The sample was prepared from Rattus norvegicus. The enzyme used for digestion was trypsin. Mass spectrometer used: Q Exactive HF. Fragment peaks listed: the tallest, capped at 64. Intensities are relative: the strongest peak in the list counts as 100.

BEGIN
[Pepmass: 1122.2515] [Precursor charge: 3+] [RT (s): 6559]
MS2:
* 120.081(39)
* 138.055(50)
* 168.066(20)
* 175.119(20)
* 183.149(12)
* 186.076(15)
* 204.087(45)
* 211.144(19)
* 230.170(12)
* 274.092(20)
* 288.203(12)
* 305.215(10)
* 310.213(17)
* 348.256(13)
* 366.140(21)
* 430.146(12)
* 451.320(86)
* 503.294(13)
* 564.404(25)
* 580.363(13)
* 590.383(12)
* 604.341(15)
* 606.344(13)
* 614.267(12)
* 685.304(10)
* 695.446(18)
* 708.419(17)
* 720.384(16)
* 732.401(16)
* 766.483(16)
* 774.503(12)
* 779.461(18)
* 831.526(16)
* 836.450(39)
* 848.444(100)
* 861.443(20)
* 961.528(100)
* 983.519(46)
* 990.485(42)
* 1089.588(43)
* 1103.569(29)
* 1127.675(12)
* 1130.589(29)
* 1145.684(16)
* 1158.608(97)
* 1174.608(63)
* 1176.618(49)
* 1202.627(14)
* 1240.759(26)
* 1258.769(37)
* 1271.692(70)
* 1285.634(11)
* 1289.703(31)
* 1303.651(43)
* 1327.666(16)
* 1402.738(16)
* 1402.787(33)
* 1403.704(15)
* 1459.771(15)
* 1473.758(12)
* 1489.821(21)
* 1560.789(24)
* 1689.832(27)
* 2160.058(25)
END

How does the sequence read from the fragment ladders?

For precursor m/z 1122.2515 and charge 3+: neutral mass 3363.733 Da.

y ladder (C-terminus first), start = water + proton (19.018):
y1 175.119: +156.101 = R
y2 288.203: +113.084 = L/I
y4 503.294: +215.091 = a gap (could be N + T, or Q + S, in either order)
y5 604.341: +101.047 = T
y6 732.401: +128.060 = Q
y7 861.443: +129.042 = E
y8 990.485: +129.042 = E
y9 1103.569: +113.084 = L/I
y10 1174.608: +71.039 = A
y11 1303.651: +129.043 = E
y13 1473.758: +170.107 = a gap (could be A + V, or G + L/I, in either order)
y14 1560.789: +87.031 = S
y15 1689.832: +129.043 = E
MH+ - last y ion: 1674.91 = a gap, left open

Reading the b ions from the N-terminus, with a proton (1.007) as the start:
b? 606.344: +605.337 = a gap, left open
b? 720.384: +114.040 = N
b? 848.444: +128.060 = Q
b? 961.528: +113.084 = L/I
b? 1089.588: +128.060 = Q
b? 1176.618: +87.030 = S
b? 1289.703: +113.085 = L/I
b? 1402.787: +113.084 = L/I
b? 1489.821: +87.034 = S

Joining the ladders at b 1489.821 and y 1689.832: 186.09 = a gap (could be W, or S + V, in either order)

From these steps alone: <605.337>NQLQSLLS<186.09>ES<170.107>EALEEQT<215.091>LR. L stands for leucine or isoleucine, which have the same mass.

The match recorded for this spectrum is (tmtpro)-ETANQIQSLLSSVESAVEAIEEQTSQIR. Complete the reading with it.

605.337 Da is (tmtpro)-ETA, whose residues add up to 605.335.
186.09 Da is SV, whose residues add up to 186.100.
170.107 Da is AV, whose residues add up to 170.106.
215.091 Da is SQ, whose residues add up to 215.091.
The peptide's calculated mass is 3363.733 Da.

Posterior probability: 0.99
Matched peaks: 175.119 -> y1, 288.203 -> y2, 305.215 -> whole tag, 503.294 -> y4, 604.341 -> y5, 606.344 -> b3, 720.384 -> b4, 732.401 -> y6, 848.444 -> b5, 861.443 -> y7, 961.528 -> b6, 990.485 -> y8, 1089.588 -> b7, 1103.569 -> y9, 1158.608 -> b8-H2O, 1174.608 -> y10, 1176.618 -> b8, 1271.692 -> b9-H2O, 1285.634 -> y11-H2O, 1289.703 -> b9, 1303.651 -> y11, 1402.787 -> b10, 1473.758 -> y13, 1489.821 -> b11, 1560.789 -> y14, 1689.832 -> y15
Apparently also in the isolation window: (tmtpro)-LLSGVGIGGSIPIVFSYFSEFLAQEK(tmtpro), charge 3, m/z 1122.97; its peaks: 451.320 -> y1, 580.363 -> y2, 708.419 -> y3, 774.503 -> b5, 779.461 -> y4, 831.526 -> b6, 1145.684 -> b10, 1258.769 -> b11